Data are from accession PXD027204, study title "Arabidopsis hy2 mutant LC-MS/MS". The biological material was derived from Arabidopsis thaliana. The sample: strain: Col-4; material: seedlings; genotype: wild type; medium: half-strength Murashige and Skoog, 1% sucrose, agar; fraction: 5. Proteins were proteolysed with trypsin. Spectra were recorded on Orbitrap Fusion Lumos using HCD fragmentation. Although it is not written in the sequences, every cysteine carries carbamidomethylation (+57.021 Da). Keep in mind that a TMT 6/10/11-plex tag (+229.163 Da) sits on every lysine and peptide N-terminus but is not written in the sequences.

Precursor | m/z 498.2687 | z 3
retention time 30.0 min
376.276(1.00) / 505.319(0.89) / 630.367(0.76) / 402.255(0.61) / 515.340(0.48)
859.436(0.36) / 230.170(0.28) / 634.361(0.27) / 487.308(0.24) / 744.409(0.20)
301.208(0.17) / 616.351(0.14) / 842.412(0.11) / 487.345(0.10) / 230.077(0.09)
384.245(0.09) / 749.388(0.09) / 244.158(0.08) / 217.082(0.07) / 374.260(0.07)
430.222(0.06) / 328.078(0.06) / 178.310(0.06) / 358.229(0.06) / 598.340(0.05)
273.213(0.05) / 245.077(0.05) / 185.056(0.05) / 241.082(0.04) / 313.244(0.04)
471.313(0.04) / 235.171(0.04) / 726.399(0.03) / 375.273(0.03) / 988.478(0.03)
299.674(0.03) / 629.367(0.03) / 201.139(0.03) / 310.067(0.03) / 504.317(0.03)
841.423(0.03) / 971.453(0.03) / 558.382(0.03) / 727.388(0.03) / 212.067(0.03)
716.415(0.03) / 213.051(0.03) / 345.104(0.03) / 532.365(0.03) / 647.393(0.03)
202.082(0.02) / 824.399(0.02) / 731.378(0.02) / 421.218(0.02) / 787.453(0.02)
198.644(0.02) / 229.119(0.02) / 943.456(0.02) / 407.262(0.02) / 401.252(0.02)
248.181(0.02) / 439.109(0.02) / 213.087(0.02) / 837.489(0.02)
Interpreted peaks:
376.276  y1 +K
505.319  y2 +E
634.361  y3 +E
749.388  y4 +D
301.208  b1 +A
402.255  b2 +T
515.340  b3 +L
630.367  b4 +D
744.409  b5 +N
859.436  b6 +D
988.478  b7 +E
487.308  y2-H2O
244.158  y2-H2O++
616.351  y3-H2O
731.378  y4-H2O
384.245  b2-H2O
726.399  b5-H2O
727.388  b5-NH3
841.423  b6-H2O
842.412  b6-NH3
971.453  b7-NH3
273.213  a1
374.260  a2
487.345  a3
716.415  a5
202.082  int DN-CO
217.082  int DE-CO
229.119  int LD
230.077  int DN
245.077  int DE
345.104  int DND
230.170  cleaved tag
Possible sequences:
1) ATLDNDEEK	0.99
PTMs: only the fixed ones | Elemental formula: C57[13C]8H107N13[15N]2O24 | Theoretical neutral mass: 1491.7822 Da | Precursor mass error: +1.4 ppm | Matched intensity: 86% | Bonds covered: 8 of 8 | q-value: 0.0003 | Taxon: Arabidopsis thaliana | Residues whose order the peaks leave open: none